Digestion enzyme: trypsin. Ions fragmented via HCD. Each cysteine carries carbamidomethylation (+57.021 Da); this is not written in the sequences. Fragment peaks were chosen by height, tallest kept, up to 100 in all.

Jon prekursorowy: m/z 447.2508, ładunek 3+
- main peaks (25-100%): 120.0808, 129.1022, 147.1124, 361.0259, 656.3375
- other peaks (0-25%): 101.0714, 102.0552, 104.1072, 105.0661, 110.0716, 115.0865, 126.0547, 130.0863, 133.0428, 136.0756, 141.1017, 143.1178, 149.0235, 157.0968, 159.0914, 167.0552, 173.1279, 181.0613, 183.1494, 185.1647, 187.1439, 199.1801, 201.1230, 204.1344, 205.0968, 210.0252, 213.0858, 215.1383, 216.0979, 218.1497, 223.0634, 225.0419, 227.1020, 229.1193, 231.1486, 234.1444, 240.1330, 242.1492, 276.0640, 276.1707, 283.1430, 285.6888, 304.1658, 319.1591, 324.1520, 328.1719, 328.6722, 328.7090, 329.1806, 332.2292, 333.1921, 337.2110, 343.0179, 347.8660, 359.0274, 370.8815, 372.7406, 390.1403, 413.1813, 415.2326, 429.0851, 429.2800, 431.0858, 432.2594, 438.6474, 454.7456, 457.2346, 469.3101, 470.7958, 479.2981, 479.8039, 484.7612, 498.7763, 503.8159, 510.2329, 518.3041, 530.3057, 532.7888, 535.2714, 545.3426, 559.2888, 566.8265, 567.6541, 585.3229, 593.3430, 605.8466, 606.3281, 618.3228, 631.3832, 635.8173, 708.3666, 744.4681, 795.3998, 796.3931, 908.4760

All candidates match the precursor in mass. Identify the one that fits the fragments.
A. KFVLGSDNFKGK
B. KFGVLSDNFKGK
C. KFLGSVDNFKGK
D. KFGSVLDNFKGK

B, that is, KFGVLSDNFKGK.

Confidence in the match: 0.99
Ion assignments: y1 = 147.1124, y2 = 204.1344, y3 = 332.2292, y4 = 479.2981, y5 = 593.3430, y6 = 708.3666, y7 = 795.3998, y8 = 908.4760, y8++ = 454.7456, y10++ = 532.7888, y11++ = 606.3281, b2 = 276.1707, b3 = 333.1921, b4 = 432.2594, b5 = 545.3426, y1-H2O = 129.1022, y1-NH3 = 130.0863, b4-NH3 = 415.2326, int(FGV) = 304.1658, imm(F) = 120.0808